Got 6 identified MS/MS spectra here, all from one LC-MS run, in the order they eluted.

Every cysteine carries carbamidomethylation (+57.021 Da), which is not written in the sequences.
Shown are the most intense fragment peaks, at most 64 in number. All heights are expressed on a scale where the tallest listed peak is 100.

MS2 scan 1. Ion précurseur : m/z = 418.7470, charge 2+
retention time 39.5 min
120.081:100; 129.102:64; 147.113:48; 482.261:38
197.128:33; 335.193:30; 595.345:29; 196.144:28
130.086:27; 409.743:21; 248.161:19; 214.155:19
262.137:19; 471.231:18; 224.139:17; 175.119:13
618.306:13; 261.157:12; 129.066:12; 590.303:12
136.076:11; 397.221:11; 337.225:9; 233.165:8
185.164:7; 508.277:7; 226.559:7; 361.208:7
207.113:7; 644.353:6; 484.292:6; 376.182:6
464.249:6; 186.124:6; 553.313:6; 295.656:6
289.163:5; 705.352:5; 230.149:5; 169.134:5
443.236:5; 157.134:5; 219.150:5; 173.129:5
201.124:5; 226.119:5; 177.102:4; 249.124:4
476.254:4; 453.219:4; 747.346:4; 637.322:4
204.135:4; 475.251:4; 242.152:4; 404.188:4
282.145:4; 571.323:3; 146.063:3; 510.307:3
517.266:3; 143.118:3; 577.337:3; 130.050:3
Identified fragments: 120.081 = imm. F, 129.102 = y1-H2O, 147.113 = y1, 482.261 = y4, 335.193 = y3, 595.345 = y5, 130.086 = y1-NH3, 409.743 = precursor-H2O^2+, 248.161 = y2, 214.155 = a2, 224.139 = b2-H2O, 337.225 = b3-H2O, 484.292 = b4-H2O, 464.249 = y4-H2O, 230.149 = y2-H2O, 242.152 = b2, 571.323 = b5-H2O, 577.337 = y5-H2O
Candidate: QIIFSTK
Match confidence: 0.99
Mods: none | Chemical formula: C39H65N9O11 | Precursor mass error: -1.1 ppm | Explained intensity: 56% | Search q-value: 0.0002 | Neutral mass: 835.479 Da | Order not fixed by the main ion series: Q1-I2

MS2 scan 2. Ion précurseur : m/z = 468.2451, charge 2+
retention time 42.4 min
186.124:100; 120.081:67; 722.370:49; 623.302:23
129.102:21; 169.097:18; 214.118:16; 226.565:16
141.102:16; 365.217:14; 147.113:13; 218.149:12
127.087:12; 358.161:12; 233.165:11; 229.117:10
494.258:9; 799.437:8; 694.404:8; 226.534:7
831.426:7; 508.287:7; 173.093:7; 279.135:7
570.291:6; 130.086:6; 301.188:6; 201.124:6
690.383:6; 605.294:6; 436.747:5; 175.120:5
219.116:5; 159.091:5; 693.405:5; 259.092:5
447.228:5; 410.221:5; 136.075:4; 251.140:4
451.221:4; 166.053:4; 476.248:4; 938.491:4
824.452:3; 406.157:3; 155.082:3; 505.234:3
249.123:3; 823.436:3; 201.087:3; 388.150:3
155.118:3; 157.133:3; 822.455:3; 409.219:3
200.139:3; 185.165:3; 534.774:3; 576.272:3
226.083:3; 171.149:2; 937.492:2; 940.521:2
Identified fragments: 186.124 = a2, 120.081 = imm. F, 722.370 = y6, 623.302 = y5, 129.102 = y1-H2O, 214.118 = b2, 365.217 = y3, 147.113 = y1, 218.149 = y2, 358.161 = int VEE, 229.117 = int VE, 494.258 = y4, 130.086 = y1-NH3, 201.124 = y2-NH3, 605.294 = y5-H2O, 259.092 = int EE, 476.248 = y4-H2O, 406.157 = int EEF, 388.150 = int EEF-H2O, 200.139 = y2-H2O
Candidate: NVVEEFAK
Match confidence: 0.99
Mods: none | Chemical formula: C42H66N10O14 | Precursor mass error: -0.4 ppm | Explained intensity: 61% | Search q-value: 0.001 | Neutral mass: 934.476 Da | Order not fixed by the main ion series: N1-V2

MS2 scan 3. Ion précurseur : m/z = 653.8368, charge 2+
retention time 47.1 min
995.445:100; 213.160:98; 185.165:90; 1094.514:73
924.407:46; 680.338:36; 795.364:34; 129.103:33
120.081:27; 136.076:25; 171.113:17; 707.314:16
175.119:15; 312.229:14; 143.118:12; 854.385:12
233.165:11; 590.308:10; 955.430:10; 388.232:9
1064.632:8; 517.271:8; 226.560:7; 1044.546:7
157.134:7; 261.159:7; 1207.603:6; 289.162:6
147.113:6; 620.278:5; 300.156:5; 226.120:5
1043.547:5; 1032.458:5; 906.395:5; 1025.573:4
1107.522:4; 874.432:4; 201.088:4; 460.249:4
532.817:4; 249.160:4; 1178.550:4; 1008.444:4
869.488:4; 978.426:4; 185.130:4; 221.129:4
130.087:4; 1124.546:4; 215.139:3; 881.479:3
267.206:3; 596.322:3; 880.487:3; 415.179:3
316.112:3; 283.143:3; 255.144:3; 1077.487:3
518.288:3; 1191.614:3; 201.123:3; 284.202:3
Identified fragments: 995.445 = y8, 213.160 = b2, 185.165 = a2, 1094.514 = y9, 924.407 = y7, 680.338 = y5, 795.364 = y6, 136.076 = imm. Y, 171.113 = int VA, 175.119 = y1, 312.229 = b3, 143.118 = int VA-CO, 388.232 = y3, 517.271 = y4, 1207.603 = y10, 289.162 = y2, 300.156 = int VAE, 906.395 = y7-H2O, 201.088 = int AE, 978.426 = y8-NH3, 316.112 = int AED, 1077.487 = y9-NH3
Candidate: VLVAEDYEVNR
Match confidence: 0.99
Mods: none | Chemical formula: C57H91N15O20 | Precursor mass error: +2.0 ppm | Explained intensity: 70% | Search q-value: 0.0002 | Neutral mass: 1305.659 Da | Order not fixed by the main ion series: none

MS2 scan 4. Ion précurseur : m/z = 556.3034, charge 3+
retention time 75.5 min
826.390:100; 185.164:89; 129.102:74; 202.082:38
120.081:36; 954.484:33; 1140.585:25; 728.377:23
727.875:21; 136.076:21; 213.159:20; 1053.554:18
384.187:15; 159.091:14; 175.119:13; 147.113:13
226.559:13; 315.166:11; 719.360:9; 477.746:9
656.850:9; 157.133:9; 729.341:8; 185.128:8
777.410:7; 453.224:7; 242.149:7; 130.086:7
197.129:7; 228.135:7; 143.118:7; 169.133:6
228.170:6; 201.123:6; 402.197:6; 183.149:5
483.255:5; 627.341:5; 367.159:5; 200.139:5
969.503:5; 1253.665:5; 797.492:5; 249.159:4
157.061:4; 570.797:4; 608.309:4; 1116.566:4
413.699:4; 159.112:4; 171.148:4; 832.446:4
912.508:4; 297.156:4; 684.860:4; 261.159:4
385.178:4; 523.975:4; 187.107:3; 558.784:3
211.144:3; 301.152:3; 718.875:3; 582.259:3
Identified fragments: 826.390 = y6, 185.164 = a2, 202.082 = int SN, 120.081 = imm. F, 954.484 = y7, 1140.585 = y9, 728.377 = y12^2+ isotope, 727.875 = y12^2+, 213.159 = b2, 1053.554 = y8, 175.119 = y1, 315.166 = int SNL, 719.360 = y12-NH3^2+, 477.746 = y7^2+, 729.341 = y5, 777.410 = y13^2+, 453.224 = y3, 228.135 = int NL, 228.170 = int VK, 201.123 = int LS, 402.197 = int SNLS, 627.341 = y10^2+, 200.139 = int NL-CO, 1253.665 = y10, 570.797 = y9^2+, 413.699 = y6^2+, 159.112 = int VS-CO, 297.156 = int SNL-H2O, 187.107 = int VS, 301.152 = int VSN, 718.875 = y12-H2O^2+
Candidate: LVSNLSVKPFEFMR
Match confidence: 0.99
Mods: none | Chemical formula: C77H123N19O20S | Precursor mass error: -1.7 ppm | Explained intensity: 65% | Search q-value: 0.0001 | Neutral mass: 1665.888 Da | Order not fixed by the main ion series: S3-N4, F10-E11, F12-M13

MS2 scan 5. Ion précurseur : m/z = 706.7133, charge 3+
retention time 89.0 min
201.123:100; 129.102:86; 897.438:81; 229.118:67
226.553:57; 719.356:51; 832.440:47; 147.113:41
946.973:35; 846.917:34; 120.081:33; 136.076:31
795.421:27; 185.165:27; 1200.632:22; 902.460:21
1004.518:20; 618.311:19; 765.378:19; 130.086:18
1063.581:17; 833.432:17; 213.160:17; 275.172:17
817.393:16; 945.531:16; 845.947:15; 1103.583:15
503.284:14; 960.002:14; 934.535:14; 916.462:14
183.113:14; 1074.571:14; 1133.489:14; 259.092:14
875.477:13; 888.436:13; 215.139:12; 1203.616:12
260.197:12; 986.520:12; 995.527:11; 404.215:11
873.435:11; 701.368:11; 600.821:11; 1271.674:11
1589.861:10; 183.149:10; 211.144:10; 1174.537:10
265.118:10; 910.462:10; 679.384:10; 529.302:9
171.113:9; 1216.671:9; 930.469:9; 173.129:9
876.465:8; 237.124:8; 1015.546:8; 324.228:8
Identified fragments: 129.102 = y1-H2O, 147.113 = y1, 120.081 = imm. F, 795.421 = y13^2+, 902.460 = b8, 1004.518 = y8, 130.086 = y1-NH3, 845.947 = y14^2+, 1103.583 = y9, 960.002 = y16^2+, 183.113 = b2-NH3, 875.477 = y7, 260.197 = y2, 986.520 = b17^2+, 995.527 = y17^2+, 873.435 = b15^2+, 910.462 = y15^2+, 529.302 = b5, 1216.671 = y10, 1015.546 = b9
Candidate: KAVETPFELVECARDILK
Match confidence: 0.99
Mods: only the fixed ones | Chemical formula: C94H156N24O29S | Precursor mass error: -0.5 ppm | Explained intensity: 29% | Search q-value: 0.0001 | Neutral mass: 2117.118 Da | Order not fixed by the main ion series: P6-E8, C12-D15
Probable second peptide in the scan: IVQSCTQVEEILTDVEGAK (3+), giving 213.160 = b2, 275.172 = y3, 404.215 = y4, 503.284 = y5, 618.311 = y6, 719.356 = y7, 832.440 = y8, 916.462 = b8, 945.531 = y9, 1074.571 = y10, 1174.537 = b10, 1203.616 = y11

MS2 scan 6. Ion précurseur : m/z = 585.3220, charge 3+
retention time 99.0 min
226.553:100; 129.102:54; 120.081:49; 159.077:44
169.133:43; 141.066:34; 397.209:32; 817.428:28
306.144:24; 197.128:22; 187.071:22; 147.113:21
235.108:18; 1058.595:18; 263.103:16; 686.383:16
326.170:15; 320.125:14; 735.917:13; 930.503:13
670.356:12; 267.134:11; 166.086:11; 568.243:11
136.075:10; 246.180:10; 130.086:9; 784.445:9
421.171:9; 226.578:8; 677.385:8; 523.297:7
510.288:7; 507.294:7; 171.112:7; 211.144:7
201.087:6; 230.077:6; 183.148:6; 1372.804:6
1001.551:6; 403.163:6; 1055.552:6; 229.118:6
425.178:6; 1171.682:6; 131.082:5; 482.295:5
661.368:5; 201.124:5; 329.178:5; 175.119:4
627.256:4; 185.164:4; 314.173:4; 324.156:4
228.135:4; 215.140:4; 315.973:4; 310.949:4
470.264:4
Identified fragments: 129.102 = y1-H2O, 120.081 = imm. F, 159.077 = a2, 397.209 = int PVEA, 817.428 = y6, 197.128 = y3^2+, 187.071 = b2, 147.113 = y1, 1058.595 = y8, 686.383 = y11^2+, 326.170 = int PVE, 735.917 = y12^2+, 930.503 = y7, 670.356 = y5, 136.075 = imm. Y, 246.180 = y2, 130.086 = y1-NH3, 784.445 = y13^2+, 677.385 = y11-H2O^2+, 523.297 = y13^3+, 510.288 = int PVEAI, 507.294 = y4, 425.178 = int FYN, 1171.682 = y9
Candidate: ADPVEAIKIFYNFVK
Match confidence: 0.99
Mods: none | Chemical formula: C85H128N18O22 | Precursor mass error: -0.5 ppm | Explained intensity: 51% | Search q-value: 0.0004 | Neutral mass: 1752.944 Da | Order not fixed by the main ion series: A1-D2, E5-A6

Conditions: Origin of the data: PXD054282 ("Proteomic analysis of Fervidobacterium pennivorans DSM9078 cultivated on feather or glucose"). The sample is from Fervidobacterium pennivorans DSM 9078. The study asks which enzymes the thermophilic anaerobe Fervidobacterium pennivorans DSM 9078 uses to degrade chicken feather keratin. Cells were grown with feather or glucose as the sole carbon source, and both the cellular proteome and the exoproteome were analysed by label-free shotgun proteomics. The sample: strain: DSM 9078; genome: CP003260. Enzymatic digestion was performed using trypsin. Recorded on Orbitrap Exploris 480.